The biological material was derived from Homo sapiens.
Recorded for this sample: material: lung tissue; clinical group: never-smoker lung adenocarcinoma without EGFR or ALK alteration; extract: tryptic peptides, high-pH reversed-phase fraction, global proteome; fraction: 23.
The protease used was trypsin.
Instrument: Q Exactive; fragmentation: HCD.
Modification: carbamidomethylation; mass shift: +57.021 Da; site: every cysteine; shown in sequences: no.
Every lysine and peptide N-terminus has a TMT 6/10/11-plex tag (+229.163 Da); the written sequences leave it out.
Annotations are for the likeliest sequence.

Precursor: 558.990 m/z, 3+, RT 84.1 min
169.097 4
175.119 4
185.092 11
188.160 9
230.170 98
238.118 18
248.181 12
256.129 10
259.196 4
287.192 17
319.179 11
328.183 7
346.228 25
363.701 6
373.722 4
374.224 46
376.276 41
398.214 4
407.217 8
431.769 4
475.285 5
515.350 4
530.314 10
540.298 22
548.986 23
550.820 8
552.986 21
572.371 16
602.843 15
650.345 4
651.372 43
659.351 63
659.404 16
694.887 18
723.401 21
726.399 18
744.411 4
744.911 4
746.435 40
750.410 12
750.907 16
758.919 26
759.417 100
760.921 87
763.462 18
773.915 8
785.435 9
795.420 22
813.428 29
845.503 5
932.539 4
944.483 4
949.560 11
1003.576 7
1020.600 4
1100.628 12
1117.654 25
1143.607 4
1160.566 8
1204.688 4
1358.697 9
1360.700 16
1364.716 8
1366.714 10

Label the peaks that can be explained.
int(PA) = 169.097; int(SP) = 185.092; whole tag = 230.170; int(SPA-H2O) = 238.118; int(SPA) = 256.129; a1 = 259.196; b1 = 287.192; a2 = 346.228; y5-NH3(2+) = 373.722; b2 = 374.224; y1 = 376.276; y6(2+) = 431.769; y7(2+) = 475.285; y2-NH3 = 515.350; b4-H2O = 540.298; y9-NH3(2+) = 550.820; parent-H2O(3+) = 552.986; y3-NH3 = 572.371; y10(2+) = 602.843; b12(2+) = 650.345; y11(2+) = 651.372; y4-NH3 = 659.404; y12(2+) = 694.887; b6 = 726.399; y5-NH3 = 746.435; y5 = 763.462; a7 = 785.435; b7-H2O = 795.420; b7 = 813.428; y6-NH3 = 845.503; y7-NH3 = 932.539; y7 = 949.560; y8-NH3 = 1003.576; y8 = 1020.600; y9-NH3 = 1100.628; y9 = 1117.654; y10 = 1204.688

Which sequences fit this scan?
GSPSPASVSSGRK
Reliability: 0.99
Alternative assignments: -